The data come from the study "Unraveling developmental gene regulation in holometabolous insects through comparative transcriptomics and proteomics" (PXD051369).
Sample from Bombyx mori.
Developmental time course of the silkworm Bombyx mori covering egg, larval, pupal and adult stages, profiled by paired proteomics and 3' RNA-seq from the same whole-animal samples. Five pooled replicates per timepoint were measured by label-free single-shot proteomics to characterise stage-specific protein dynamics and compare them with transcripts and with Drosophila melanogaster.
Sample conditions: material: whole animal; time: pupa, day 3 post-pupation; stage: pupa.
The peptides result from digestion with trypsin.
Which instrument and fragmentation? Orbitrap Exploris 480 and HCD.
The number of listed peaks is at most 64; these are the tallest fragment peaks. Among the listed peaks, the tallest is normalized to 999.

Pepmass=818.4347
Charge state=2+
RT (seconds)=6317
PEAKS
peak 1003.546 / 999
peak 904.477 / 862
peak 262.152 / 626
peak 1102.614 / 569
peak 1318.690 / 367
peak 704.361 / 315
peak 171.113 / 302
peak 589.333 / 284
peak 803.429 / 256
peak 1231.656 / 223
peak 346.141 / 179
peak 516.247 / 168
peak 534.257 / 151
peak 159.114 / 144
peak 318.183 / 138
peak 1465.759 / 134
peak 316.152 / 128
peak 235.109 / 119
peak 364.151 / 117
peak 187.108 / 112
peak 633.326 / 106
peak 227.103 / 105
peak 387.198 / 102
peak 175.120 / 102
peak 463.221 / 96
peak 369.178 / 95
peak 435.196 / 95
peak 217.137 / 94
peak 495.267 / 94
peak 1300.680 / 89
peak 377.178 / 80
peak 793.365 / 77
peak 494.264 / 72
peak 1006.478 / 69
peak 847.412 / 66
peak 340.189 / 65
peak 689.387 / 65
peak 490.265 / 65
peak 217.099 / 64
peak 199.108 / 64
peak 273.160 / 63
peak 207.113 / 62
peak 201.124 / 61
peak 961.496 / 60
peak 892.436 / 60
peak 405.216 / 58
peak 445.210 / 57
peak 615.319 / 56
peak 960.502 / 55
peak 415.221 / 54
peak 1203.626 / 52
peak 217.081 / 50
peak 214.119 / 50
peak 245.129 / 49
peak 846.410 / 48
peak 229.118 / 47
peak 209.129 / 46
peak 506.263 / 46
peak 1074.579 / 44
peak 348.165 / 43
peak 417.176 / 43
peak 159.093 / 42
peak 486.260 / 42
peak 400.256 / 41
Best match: AVFSEVVTVDVLDSR
Estimated probability: 99%
Modified residues: none
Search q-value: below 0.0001
Neutral mass: 1634.855 Da
Order not fixed by the main ion series: A1-V2
Peak identities: 1003.546 (y9), 904.477 (y8), 262.152 (y2), 1102.614 (y10), 1318.690 (y12), 704.361 (y6), 171.113 (b2), 589.333 (y5), 803.429 (y7), 1231.656 (y11), 346.141 (internal-FSE-H2O), 516.247 (b5-H2O), 534.257 (b5), 318.183 (b3), 1465.759 (y13), 316.152 (internal-SEV), 235.109 (internal-FS), 364.151 (internal-FSE), 633.326 (b6), 175.120 (y1), 463.221 (internal-VFSE), 1300.680 (y12-H2O), 377.178 (y3), 490.265 (y4), 217.099 (internal-FS-H2O), 207.113 (internal-FS-CO), 201.124 (internal-VT), 405.216 (b4), 615.319 (b6-H2O), 415.221 (internal-SEVV), 217.081 (internal-SE), 245.129 (y2-NH3), 229.118 (internal-EV), 506.263 (a5)